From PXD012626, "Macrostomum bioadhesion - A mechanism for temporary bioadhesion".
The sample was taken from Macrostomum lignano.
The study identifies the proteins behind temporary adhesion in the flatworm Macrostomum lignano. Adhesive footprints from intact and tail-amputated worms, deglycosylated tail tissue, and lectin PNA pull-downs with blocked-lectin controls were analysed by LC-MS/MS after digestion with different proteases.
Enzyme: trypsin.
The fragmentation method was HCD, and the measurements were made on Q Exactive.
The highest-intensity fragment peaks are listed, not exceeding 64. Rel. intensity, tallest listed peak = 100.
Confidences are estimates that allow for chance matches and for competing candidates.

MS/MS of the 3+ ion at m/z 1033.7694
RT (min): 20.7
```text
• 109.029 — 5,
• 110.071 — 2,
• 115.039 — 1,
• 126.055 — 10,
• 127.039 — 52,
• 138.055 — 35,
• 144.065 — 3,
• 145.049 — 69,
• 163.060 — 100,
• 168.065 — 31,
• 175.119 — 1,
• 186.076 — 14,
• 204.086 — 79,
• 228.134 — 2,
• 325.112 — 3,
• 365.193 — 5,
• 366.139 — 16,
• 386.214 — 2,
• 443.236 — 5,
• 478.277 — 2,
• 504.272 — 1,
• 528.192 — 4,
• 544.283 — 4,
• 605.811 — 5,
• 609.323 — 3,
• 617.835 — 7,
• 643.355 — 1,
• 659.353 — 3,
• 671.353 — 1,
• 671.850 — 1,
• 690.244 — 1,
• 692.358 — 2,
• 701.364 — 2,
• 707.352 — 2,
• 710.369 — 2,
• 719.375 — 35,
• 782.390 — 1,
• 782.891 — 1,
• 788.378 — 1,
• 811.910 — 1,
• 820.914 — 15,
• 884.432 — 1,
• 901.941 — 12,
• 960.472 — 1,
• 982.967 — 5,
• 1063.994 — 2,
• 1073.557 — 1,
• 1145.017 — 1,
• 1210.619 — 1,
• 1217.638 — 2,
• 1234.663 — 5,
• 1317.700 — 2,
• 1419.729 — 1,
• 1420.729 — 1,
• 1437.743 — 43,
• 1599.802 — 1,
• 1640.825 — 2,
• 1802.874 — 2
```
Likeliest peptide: VQHLN(+1864.63)VTGPNR (good)
Molecular formula: C122H203N21O71
Calculated mass: 3098.2920 Da
Precursor error: -1.8 ppm
Backbone bonds with an ion: 8 of 10
Residues the ladder does not order: V1-Q2, P9-N10
Explained peaks:
* 110.071 = imm H
* 138.055 = oxonium HexNAc fragment
* 144.065 = oxonium HexNAc fragment
* 168.065 = oxonium HexNAc-2H2O
* 175.119 = y(1)
* 186.076 = oxonium HexNAc-H2O
* 204.086 = oxonium HexNAc
* 228.134 = b(2)
* 365.193 = b(3)
* 366.139 = oxonium HexHexNAc
* 386.214 = y(3)
* 443.236 = y(4)
* 478.277 = b(4)
* 504.272 = y(9) 2+
* 528.192 = oxonium Hex2HexNAc
* 544.283 = y(5)
* 617.835 = Y0 2+
* 643.355 = y(6)
* 719.375 = Y1 2+
* 820.914 = Y2 2+
* 901.941 = Y3 2+
* 982.967 = Y4 2+
* 1063.994 = Y5 2+
* 1234.663 = Y0
* 1437.743 = Y1
* 1640.825 = Y2
* 1802.874 = Y3